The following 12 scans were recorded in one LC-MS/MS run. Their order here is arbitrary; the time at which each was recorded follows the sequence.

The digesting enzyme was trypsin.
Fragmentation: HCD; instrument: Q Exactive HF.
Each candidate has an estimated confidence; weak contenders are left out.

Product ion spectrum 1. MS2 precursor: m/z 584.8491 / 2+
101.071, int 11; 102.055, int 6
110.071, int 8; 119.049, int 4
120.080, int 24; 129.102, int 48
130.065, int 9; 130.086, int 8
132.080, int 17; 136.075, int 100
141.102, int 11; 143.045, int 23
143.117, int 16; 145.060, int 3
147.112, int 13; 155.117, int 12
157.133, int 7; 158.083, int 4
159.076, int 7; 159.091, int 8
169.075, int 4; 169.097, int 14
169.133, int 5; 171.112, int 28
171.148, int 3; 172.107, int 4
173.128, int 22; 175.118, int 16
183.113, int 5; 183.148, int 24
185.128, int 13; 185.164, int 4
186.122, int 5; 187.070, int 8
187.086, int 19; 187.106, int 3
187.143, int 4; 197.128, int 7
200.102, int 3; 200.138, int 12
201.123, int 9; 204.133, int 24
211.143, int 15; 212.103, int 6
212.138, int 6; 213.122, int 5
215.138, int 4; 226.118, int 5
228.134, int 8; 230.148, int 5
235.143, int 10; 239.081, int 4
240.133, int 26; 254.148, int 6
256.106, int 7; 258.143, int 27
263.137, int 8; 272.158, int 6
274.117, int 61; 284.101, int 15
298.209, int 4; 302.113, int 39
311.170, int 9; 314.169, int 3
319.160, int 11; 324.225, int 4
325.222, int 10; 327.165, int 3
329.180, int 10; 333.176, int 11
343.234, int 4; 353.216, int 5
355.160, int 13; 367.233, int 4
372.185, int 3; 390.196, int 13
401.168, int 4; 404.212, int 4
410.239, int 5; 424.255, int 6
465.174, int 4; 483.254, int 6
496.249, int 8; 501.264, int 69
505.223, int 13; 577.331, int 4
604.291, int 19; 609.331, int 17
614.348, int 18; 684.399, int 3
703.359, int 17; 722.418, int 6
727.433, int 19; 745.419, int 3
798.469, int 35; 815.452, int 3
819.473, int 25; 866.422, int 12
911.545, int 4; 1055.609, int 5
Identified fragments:
y1 147.112
y3 333.176
y4 404.212
y5 501.264
y6 614.348
y7 727.433
y8 798.469
y9 911.545
y11 1055.609
b2 171.112
b3 258.143
y1-H2O 129.102
y1-NH3 130.086
y5-H2O 483.254
b3-H2O 240.133
b4-H2O 353.216
b5-H2O 424.255
a2 143.117
a3 230.148
int. PAG 226.118
int. SIA-H2O 254.148
int. SIA 272.158
int. IAL 298.209
int. LLP 324.225
int. GSIA 329.180
int. PAGE 355.160
immonium E 102.055
ID: LGSIALLPAGEK [99%]
Probably co-isolated: DWYVVDADGK, charge 2, m/z 584.27; its peaks: y2 204.133, b2 302.113, y3 319.160, y4 390.196, b3 465.174, y5 505.223, y6 604.291, y7 703.359, y8 866.422
Elution time: 18.0 minutes

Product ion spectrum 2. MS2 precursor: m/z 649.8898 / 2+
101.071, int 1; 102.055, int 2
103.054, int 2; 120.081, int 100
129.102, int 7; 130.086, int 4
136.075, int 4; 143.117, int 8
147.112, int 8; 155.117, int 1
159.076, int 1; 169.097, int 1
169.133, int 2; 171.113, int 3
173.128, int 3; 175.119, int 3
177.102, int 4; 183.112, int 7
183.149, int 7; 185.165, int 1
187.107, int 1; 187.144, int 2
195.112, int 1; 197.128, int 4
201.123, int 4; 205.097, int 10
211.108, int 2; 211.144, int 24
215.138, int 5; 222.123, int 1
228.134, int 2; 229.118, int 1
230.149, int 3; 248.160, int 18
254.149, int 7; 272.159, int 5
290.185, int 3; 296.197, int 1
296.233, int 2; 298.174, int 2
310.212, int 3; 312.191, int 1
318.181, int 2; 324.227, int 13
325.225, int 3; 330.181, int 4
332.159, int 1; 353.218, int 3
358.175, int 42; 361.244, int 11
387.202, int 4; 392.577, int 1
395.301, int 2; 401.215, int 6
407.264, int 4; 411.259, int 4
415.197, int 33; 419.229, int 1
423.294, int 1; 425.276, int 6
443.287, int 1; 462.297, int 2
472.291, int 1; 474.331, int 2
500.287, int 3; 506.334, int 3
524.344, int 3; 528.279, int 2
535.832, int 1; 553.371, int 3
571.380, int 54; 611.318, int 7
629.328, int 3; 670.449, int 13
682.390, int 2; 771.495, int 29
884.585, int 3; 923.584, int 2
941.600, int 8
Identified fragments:
y1 147.112
y2 248.160
y3 361.244
y4 474.331
y5 571.380
y6 670.449
y7 771.495
y8 884.585
y9 941.600
b2 211.108
b3 358.175
b4 415.197
b5 528.279
b6 629.328
y1-H2O 129.102
y1-NH3 130.086
y2-H2O 230.149
y5-H2O 553.371
y9-H2O 923.584
y9-H2O++ 462.297
y10-H2O++ 535.832
b6-H2O 611.318
a2 183.112
a3 330.181
a4 387.202
a5 500.287
int. GL-CO 143.117
int. VP-CO 169.133
int. GL 171.113
int. TV-CO 173.128
int. FG-CO 177.102
int. PL-CO 183.149
int. LT-CO 187.144
int. VP 197.128
int. TV 201.123
int. FG 205.097
int. PL 211.144
int. LT 215.138
int. GLT-H2O 254.149
int. GLT 272.159
int. TVP 298.174
int. VPL 310.212
int. FGL 318.181
int. PLI 324.227
int. LTVP 411.259
int. FGLT 419.229
int. VPLI 423.294
int. PLIT 425.276
immonium Q 101.071
immonium F 120.081
ID: (pyro)-QVFGLTVPLITK [99%]
Elution time: 28.0 minutes

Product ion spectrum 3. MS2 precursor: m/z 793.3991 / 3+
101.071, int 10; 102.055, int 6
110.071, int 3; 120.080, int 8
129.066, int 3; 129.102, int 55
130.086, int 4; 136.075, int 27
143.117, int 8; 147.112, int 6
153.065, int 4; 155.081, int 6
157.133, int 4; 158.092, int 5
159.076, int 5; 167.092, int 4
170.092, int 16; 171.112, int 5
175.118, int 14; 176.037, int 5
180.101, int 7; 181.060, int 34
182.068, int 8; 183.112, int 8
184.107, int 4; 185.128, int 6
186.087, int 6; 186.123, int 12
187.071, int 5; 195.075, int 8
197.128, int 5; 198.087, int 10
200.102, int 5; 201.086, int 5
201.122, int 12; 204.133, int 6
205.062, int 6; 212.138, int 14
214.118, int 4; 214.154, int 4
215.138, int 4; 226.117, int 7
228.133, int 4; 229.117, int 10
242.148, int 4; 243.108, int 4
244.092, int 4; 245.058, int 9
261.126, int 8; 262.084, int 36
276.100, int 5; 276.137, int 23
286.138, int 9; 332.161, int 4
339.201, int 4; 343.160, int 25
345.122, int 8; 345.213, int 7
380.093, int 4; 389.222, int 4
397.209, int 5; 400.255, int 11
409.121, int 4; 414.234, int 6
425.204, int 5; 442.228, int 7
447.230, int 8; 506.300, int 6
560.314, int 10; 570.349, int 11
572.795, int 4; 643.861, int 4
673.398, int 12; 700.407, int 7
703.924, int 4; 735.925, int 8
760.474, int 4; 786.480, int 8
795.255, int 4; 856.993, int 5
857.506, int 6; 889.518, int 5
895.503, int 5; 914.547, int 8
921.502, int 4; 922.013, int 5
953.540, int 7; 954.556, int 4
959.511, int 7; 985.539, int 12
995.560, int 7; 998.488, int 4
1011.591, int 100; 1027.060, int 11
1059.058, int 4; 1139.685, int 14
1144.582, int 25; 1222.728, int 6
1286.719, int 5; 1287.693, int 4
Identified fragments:
y1 175.118
y4 447.230
y5 560.314
y6 673.398
y7 786.480
y12 1286.719
y12++ 643.861
y13++ 700.407
y14++ 735.925
y16++ 856.993
y17++ 921.502
y19++ 985.539
y20++ 1059.058
b2 262.084
b3 409.121
b7 795.255
y1-NH3 158.092
y20-CH4SO++ 1027.060
b2-CH4SO 198.087
b2-NH3 245.058
b3-CH4SO 345.122
immonium E 102.055
ID: NM(ox)M(ox)GAEELALMKPGSILINASR [99%]
Elution time: 18.7 minutes

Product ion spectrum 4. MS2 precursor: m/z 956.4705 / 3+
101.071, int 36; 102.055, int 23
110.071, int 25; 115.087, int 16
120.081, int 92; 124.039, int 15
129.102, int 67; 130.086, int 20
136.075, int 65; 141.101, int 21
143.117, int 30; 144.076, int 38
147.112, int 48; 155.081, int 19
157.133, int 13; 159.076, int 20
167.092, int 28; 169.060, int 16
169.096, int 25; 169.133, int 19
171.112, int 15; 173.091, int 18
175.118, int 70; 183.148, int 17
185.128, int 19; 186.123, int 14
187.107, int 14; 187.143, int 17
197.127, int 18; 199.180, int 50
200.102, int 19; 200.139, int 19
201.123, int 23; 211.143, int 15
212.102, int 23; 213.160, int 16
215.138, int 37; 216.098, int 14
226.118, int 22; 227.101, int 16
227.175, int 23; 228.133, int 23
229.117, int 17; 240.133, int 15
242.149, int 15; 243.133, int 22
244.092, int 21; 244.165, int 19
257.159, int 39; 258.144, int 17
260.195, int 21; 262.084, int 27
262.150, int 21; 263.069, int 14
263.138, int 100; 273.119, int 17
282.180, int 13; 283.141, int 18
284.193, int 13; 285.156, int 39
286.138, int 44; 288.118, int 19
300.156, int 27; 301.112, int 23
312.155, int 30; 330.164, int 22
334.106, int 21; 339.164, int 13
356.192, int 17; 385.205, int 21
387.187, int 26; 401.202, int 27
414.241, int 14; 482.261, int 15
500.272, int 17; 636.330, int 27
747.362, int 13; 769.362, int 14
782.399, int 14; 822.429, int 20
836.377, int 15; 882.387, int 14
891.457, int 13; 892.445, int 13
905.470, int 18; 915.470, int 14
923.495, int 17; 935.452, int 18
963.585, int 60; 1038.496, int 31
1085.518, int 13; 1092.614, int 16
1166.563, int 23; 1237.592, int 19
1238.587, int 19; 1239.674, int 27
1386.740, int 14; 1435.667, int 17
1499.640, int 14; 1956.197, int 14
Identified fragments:
y1 147.112
y2 260.195
y5 636.330
y7 822.429
y9 1038.496
y10 1166.563
y11 1237.592
y13 1499.640
b2 215.138
b3 330.164
b4 401.202
b5 500.272
y1-H2O 129.102
y1-NH3 130.086
y8-H2O 905.470
y13-CH4SO 1435.667
b2-H2O 197.127
b3-H2O 312.155
b5-H2O 482.261
b8-H2O 782.399
a2 187.143
int. VIA 284.193
int. AVN 285.156
int. DAV 286.138
int. TDA 288.118
int. IAD 300.156
int. ADM(ox) 334.106
int. VLGD 385.205
int. TDAV 387.187
immonium Q 101.071
immonium F 120.081
y11 isotope 1238.587
ID: ITDAVNSVLGDVIADM(ox)AQDTSVNDFIK [99%]
Elution time: 26.5 minutes

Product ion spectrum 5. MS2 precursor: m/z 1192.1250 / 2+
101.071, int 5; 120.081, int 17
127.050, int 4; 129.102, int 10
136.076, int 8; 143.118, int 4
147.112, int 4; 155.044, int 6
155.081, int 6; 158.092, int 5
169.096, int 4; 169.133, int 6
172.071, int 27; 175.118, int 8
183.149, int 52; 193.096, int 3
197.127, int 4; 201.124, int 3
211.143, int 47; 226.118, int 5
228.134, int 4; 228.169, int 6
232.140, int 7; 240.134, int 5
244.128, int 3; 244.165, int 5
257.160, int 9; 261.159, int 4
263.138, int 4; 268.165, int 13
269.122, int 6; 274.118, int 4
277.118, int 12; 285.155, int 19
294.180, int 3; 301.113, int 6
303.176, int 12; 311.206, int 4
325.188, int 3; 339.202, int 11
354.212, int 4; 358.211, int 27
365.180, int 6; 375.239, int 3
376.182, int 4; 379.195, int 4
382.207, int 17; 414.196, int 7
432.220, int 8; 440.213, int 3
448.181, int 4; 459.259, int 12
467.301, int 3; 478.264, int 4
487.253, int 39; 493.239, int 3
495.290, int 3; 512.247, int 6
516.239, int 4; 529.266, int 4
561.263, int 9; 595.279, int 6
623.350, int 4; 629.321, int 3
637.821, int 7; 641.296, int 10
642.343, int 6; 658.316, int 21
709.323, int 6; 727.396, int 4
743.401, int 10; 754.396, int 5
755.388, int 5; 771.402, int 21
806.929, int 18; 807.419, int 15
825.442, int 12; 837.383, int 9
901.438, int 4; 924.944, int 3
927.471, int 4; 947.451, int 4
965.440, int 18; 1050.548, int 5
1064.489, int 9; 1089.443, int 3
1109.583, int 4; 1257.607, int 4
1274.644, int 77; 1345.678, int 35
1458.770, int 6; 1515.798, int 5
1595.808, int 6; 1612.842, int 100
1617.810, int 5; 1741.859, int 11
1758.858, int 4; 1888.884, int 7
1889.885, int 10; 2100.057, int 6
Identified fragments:
y1 175.118
y2 232.140
y3 303.176
y4 432.220
y5 595.279
y6 709.323
y7 837.383
y8 965.440
y11 1274.644
y11++ 637.821
y12 1345.678
y13 1458.770
y14 1515.798
y15 1612.842
y15++ 806.929
y16 1741.859
b2 172.071
b3 285.155
b4 382.207
b5 495.290
b7 771.402
b11 1109.583
y1-NH3 158.092
y11-NH3 1257.607
y11-NH3++ 629.321
y15-NH3 1595.808
b2-NH3 155.044
b4-NH3 365.180
b5-NH3 478.264
a3 257.160
a4 354.212
a7 743.401
int. PG 155.081
int. AP 169.096
int. IP-CO 183.149
int. IP 211.143
int. NI 228.134
int. IF 261.159
int. PGL 268.165
int. FE 277.118
int. NIP 325.188
int. PGLA 339.202
int. PIF 358.211
int. PIFE 487.253
immonium Q 101.071
immonium F 120.081
immonium Y 136.076
ID: GNIPIFEPGLAPLVQQNYEAGR [99%]
Elution time: 24.1 minutes

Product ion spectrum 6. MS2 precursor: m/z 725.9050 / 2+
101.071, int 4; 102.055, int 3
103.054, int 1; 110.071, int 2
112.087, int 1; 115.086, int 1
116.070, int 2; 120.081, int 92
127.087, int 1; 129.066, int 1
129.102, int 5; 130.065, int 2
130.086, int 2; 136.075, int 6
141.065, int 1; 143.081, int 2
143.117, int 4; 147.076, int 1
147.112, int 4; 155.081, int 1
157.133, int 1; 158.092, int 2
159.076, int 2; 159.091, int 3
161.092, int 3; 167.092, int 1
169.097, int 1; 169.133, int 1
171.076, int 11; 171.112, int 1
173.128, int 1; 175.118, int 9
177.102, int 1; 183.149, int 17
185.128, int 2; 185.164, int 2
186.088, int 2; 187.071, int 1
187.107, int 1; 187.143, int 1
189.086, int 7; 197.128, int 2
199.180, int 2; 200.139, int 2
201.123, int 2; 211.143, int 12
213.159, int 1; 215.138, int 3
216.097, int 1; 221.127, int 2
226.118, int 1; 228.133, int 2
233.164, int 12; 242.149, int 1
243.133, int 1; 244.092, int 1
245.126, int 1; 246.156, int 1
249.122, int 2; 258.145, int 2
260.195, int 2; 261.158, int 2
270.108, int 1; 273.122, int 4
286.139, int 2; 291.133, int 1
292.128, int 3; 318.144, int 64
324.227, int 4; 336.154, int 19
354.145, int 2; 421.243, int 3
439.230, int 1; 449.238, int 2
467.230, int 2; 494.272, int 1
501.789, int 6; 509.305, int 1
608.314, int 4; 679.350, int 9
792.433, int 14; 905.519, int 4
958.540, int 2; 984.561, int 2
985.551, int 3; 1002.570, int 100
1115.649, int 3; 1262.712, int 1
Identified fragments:
y1 175.118
y2 246.156
y4 494.272
y5 608.314
y6 679.350
y7 792.433
y8 905.519
y9 1002.570
y9++ 501.789
y10 1115.649
y11 1262.712
b2 189.086
b3 336.154
b4 449.238
y1-NH3 158.092
y9-H2O 984.561
y9-NH3 985.551
b2-H2O 171.076
b3-H2O 318.144
a2 161.092
a4 421.243
int. LA-CO 157.133
int. IP-CO 183.149
int. LA 185.128
int. AN 186.088
int. IP 211.143
int. NT 216.097
int. TF-CO 221.127
int. FI-CO 233.164
int. TF 249.122
int. FI 261.158
int. IPI 324.227
int. PILAN 509.305
immonium R-NH3 112.087
immonium F 120.081
ID: STFIPILANTFAR [99%]
Elution time: 24.8 minutes

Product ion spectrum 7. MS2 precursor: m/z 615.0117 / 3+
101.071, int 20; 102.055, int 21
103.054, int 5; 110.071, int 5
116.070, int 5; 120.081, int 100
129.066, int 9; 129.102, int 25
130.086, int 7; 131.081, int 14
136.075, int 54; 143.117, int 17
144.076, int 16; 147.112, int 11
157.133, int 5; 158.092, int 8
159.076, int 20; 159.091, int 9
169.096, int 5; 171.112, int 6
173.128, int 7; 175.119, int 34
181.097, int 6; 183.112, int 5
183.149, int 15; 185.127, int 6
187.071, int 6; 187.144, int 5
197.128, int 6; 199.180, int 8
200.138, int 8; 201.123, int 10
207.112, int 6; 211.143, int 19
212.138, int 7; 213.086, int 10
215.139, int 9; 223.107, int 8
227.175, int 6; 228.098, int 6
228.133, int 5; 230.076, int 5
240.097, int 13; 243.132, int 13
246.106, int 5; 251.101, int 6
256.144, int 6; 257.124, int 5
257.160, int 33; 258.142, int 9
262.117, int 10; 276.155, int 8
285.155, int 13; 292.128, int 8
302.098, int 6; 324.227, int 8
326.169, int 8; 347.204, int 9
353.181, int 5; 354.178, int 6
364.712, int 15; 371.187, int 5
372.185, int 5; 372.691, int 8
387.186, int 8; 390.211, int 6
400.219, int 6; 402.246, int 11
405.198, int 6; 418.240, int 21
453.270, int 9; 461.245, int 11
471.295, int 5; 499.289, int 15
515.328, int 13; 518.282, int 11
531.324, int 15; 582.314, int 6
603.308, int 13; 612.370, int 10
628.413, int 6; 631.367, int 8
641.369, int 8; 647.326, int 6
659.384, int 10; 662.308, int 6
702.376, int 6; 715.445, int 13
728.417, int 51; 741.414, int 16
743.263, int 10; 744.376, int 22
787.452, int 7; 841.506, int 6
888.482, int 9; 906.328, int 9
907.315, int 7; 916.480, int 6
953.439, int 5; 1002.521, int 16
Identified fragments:
y1 147.112
y2 276.155
y3 405.198
y4 518.282
y5 631.367
y6 728.417
y6++ 364.712
y7 841.506
b4 400.219
b5 499.289
b6 612.370
b7 741.414
b8 888.482
b9 1002.521
y1-H2O 129.102
y1-NH3 130.086
y2-H2O 258.142
y3-H2O 387.186
b2-NH3 169.096
a5 471.295
int. LPL 324.227
int. PLLE 453.270
int. PLLEE 582.314
immonium E 102.055
immonium F 120.081
ID: KGDVVIEFNLPLLEEK [99%]
Elution time: 23.8 minutes

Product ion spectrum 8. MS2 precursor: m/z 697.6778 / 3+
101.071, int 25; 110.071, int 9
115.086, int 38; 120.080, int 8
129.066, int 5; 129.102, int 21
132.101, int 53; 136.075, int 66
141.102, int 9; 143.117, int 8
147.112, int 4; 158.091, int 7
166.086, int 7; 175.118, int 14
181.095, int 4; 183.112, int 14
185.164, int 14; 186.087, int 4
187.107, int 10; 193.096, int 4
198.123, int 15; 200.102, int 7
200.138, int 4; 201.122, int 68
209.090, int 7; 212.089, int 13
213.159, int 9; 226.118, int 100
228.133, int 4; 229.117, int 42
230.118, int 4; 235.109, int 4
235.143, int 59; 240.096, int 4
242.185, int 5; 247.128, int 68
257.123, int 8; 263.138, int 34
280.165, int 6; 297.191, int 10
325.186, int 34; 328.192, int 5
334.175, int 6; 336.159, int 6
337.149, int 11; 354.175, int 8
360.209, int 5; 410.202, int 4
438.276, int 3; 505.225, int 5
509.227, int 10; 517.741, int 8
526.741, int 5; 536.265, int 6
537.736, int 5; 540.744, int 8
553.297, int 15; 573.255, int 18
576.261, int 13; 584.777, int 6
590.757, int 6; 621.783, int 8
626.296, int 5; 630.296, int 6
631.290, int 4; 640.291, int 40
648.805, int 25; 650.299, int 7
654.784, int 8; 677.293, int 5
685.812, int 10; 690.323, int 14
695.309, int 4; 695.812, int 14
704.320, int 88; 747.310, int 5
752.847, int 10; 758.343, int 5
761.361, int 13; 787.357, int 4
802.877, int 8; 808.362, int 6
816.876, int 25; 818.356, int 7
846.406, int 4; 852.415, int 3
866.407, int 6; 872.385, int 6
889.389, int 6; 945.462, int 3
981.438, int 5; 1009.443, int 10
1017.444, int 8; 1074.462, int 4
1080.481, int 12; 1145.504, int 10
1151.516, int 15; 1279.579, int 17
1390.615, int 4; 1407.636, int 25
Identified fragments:
y1 132.101
y2 247.128
y3 360.209
b2 263.138
b3 334.175
b7 758.343
b8 872.385
b9 1009.443
b9++ 505.225
b10 1080.481
b10++ 540.744
b11 1151.516
b11++ 576.261
b12 1279.579
b12++ 640.291
b13 1407.636
b13++ 704.320
b14++ 752.847
b15++ 816.876
b16++ 866.407
y2-H2O 229.117
b12-H2O++ 631.290
b13-NH3 1390.615
b13-H2O++ 695.309
b13-NH3++ 695.812
b15-NH3++ 808.362
a2 235.143
int. AG 129.066
int. VL-CO 185.164
int. QP-CO 198.123
int. AQ 200.102
int. QV-CO 200.138
int. VL 213.159
int. QP 226.118
int. QV 228.133
int. QQ 257.123
int. PQV 325.186
int. QQP 354.175
int. PQVLD 553.297
immonium Q 101.071
immonium H 110.071
immonium Y 136.075
y2-H2O isotope 230.118
ID: VYAGTEHNHAAQQPQVLDI [99%]
Elution time: 15.6 minutes

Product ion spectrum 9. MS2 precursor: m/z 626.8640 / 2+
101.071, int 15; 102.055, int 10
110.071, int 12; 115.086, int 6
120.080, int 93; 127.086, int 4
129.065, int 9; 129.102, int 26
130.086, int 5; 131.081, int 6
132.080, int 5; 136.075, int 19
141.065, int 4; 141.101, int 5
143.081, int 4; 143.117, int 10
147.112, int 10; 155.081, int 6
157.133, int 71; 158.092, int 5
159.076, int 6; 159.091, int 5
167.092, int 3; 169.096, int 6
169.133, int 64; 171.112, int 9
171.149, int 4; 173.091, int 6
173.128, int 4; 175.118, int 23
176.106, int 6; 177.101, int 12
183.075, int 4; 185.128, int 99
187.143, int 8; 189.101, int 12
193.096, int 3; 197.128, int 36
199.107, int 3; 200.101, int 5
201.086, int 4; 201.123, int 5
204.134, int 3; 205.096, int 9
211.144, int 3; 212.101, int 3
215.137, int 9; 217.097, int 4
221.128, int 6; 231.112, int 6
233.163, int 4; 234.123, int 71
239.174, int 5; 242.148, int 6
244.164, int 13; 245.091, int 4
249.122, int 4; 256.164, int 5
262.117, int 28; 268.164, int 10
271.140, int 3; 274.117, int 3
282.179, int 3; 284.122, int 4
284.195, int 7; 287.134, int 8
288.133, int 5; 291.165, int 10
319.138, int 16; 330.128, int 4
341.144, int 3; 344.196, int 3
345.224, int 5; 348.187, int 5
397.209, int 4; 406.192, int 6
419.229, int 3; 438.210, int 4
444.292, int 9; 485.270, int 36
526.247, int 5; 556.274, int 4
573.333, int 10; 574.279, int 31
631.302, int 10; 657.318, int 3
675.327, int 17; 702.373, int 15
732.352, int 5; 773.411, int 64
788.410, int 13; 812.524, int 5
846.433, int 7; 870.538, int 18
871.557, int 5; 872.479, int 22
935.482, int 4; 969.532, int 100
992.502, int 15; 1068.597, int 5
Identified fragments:
y1 175.118
y3 345.224
y4 444.292
y5 573.333
y6 702.373
y7 773.411
y8 872.479
y9 969.532
y9++ 485.270
y10 1068.597
b2 185.128
b3 284.195
y1-NH3 158.092
a2 157.133
int. PVA 268.164
int. AEE 330.128
int. PVAE 397.209
int. PVAEE 526.247
immonium E 102.055
ID: AIVPVAEEVGIR [99%]
Elution time: 18.3 minutes

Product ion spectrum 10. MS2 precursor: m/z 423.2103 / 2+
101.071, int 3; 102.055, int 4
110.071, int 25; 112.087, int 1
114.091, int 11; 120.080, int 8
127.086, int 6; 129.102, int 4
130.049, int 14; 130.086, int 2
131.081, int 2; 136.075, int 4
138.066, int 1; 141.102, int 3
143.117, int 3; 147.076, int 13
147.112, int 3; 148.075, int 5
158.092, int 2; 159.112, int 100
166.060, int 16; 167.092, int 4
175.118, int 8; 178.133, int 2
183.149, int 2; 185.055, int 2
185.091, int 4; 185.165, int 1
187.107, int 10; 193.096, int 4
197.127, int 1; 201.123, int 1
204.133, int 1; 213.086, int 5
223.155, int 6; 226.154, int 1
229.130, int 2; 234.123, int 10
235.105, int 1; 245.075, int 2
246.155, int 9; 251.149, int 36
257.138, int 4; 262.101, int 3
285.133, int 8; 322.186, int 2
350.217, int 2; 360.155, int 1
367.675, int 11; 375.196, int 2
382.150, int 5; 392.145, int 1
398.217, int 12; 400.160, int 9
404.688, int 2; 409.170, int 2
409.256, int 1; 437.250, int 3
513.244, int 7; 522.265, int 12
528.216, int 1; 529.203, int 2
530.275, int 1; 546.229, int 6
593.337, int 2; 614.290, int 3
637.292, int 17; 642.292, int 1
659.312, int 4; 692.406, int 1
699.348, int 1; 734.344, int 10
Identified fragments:
y1 147.076
y2 262.101
y3 409.170
y4 546.229
y5 659.312
b2 187.107
b4 437.250
b6 699.348
y1-NH3 130.049
y2-NH3 245.075
y3-NH3 392.145
y4-H2O 528.216
y4-NH3 529.203
y5-NH3 642.292
a2 159.112
a4 409.256
int. IH-CO 223.155
int. IH 251.149
int. HF-CO 257.138
int. HF 285.133
int. VIH 350.217
int. IHF 398.217
int. HFD 400.160
int. IHFD 513.244
immonium Q 101.071
immonium H 110.071
immonium F 120.080
ID: SVIHFDQ [99%]
Elution time: 14.8 minutes

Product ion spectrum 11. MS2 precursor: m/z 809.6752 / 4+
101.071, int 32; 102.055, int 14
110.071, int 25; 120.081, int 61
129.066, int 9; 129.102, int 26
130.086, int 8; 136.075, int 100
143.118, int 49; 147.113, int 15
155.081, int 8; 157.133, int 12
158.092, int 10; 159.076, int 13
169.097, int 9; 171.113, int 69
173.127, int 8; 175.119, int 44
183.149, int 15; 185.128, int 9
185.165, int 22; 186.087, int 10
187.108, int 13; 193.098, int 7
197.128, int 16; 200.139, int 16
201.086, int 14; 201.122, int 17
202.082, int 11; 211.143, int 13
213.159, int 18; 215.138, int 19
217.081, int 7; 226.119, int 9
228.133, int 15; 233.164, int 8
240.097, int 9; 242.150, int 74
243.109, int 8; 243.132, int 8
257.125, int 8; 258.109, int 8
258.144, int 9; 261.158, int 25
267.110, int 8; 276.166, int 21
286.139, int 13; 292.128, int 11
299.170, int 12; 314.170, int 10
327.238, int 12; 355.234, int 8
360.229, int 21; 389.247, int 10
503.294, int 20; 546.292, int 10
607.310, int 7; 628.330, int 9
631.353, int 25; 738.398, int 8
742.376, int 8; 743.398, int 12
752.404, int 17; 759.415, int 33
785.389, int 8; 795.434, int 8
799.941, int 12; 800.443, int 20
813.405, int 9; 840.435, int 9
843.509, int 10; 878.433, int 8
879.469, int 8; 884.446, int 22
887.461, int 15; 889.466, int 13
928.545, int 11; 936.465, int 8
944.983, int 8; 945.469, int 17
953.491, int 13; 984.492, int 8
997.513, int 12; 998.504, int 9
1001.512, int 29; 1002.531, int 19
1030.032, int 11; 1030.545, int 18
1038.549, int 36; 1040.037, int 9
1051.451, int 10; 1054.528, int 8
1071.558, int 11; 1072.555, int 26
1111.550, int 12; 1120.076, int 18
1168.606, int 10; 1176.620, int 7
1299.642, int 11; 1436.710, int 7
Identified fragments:
y1 175.119
y2 276.166
y3 389.247
y4 503.294
y5 631.353
y6 759.415
y7 887.461
y8 1001.512
y9 1072.555
y15++ 889.466
y16++ 953.491
y18++ 1038.549
y19++ 1120.076
y20++ 1176.620
b2 171.113
b3 242.150
b4 355.234
b7 628.330
b10 813.405
b11 884.446
y1-NH3 158.092
y6-NH3 742.376
y8-NH3 984.492
y9-H2O 1054.528
y10-NH3 1168.606
y16-NH3++ 944.983
y18-NH3++ 1030.032
y19-NH3++ 1111.550
a2 143.118
a4 327.238
int. AG 129.066
int. AL-CO 157.133
int. AL 185.128
int. VL-CO 185.165
int. AN 186.087
int. IT-H2O 197.128
int. QV-CO 200.139
int. EA 201.086
int. VL 213.159
int. IT 215.138
int. SE 217.081
int. QV 228.133
int. EAG-H2O 240.097
int. NQ 243.109
int. LE 243.132
int. QQ 257.125
int. EAG 258.109
int. LGS 258.144
int. EH 267.110
int. GLQ 299.170
immonium Q 101.071
immonium E 102.055
immonium H 110.071
immonium Y 136.075
ID: VAALGSEAGGALYGLQVLEHNLANQQQNITR [99%]
Elution time: 26.1 minutes

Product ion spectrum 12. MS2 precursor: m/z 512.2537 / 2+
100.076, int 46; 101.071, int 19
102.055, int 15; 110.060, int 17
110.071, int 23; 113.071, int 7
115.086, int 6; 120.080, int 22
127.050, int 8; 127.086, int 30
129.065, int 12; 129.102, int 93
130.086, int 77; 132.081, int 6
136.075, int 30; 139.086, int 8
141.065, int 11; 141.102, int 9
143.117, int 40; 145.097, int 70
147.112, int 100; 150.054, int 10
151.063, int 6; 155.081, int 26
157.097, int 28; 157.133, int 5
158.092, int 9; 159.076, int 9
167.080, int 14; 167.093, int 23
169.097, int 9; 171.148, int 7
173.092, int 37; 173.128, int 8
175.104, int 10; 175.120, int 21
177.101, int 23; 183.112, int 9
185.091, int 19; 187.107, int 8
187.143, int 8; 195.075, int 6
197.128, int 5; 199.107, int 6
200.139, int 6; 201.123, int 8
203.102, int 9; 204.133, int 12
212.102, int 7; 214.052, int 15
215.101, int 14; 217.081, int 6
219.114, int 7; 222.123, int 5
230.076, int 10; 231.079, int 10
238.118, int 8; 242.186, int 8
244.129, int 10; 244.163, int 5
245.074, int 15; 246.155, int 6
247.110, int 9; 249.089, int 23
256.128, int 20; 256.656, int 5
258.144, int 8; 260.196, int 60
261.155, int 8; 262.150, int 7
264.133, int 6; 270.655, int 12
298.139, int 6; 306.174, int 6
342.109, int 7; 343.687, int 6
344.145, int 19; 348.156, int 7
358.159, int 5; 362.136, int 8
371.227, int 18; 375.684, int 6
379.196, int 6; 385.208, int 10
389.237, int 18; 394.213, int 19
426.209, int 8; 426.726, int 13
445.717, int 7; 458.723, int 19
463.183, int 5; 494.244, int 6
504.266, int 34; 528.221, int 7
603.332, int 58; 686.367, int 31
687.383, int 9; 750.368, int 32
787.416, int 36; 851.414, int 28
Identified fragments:
y1 147.112
y2 260.196
y3 389.237
y4 504.266
y5 603.332
y6 750.368
y6++ 375.684
y7 851.414
y7++ 426.209
b2 173.092
y1-H2O 129.102
y1-NH3 130.086
y2-H2O 242.186
y3-H2O 371.227
y6-CH4SO 686.367
y6-CH4SO++ 343.687
y7-CH4SO 787.416
y7-CH4SO++ 394.213
b2-H2O 155.081
b3-H2O 256.128
a2 145.097
int. VDE 344.145
int. TM(ox)V 348.156
int. DEL 358.159
int. M(ox)VD 362.136
int. TM(ox)VD 463.183
immonium E 102.055
ID: ATTM(ox)VDELK [99%]
Elution time: 11.5 minutes